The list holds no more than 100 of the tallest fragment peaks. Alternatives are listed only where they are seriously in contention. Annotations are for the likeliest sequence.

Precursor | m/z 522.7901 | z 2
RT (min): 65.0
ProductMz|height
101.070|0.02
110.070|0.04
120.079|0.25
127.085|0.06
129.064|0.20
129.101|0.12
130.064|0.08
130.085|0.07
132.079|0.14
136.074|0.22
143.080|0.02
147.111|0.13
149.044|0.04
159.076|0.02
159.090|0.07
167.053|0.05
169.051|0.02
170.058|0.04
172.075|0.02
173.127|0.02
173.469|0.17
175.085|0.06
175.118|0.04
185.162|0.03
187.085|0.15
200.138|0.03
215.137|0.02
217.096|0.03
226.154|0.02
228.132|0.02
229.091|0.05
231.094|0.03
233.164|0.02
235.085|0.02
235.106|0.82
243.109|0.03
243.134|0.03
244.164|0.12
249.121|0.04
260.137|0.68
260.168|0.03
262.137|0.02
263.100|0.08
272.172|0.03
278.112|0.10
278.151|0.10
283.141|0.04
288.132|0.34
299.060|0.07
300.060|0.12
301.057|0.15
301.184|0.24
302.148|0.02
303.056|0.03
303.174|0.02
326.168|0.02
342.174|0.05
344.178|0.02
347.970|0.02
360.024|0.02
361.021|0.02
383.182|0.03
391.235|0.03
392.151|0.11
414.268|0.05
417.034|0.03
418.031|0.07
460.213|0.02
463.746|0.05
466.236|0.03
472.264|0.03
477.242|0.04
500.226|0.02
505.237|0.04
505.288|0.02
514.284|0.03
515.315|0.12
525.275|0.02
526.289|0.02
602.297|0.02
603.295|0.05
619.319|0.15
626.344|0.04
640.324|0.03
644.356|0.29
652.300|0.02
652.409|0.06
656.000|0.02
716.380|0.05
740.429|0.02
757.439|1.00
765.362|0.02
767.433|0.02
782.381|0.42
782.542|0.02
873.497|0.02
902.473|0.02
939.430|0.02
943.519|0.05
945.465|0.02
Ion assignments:
- 147.111: y1+
- 244.164: y2+
- 301.184: y3+
- 414.268: y4+
- 515.315: y5+
- 644.356: y6+
- 757.439: y7+
- 943.519: y8+
- 472.264: y8++
- 288.132: b2+
- 129.101: y1-H2O+
- 130.085: y1-NH3+
- 226.154: y2-H2O+
- 626.344: y6-H2O+
- 463.746: y8-NH3++
- 260.137: a2+
- 326.168: internal-LET-H2O
- 344.178: internal-LET
- 159.090: imm. W
Best candidate: TWLETIGPK, high
Modified residues: none; Elemental formula: C49H77N11O14; Error: +0.5 ppm; Intensity explained: 40%; Cleavages seen: 8 of 8; Source protein: NADH-ubiquinone oxidoreductase chain 5 (ND5, V5XW03); Protein positions: 558-566; Species: Labeo rohita; Precursor neutral mass: 1043.566 Da; Stretches of unproven order: none

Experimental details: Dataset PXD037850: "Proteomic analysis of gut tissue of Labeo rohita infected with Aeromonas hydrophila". The sample originates from Labeo rohita. SDS lysis, FASP trypsin digestion, C18 tip cleanup; 1 ug peptides on Easy-nLC 1200 with Orbitrap Fusion, 120 min gradient, DDA, label-free quantification. Conditions of this sample: material: intestine tissue; treatment: vehicle (PBS injection); time: 48 hours post infection. The proteins underwent trypsin digestion. Peptides were fragmented with HCD and the spectra were recorded on Orbitrap Fusion.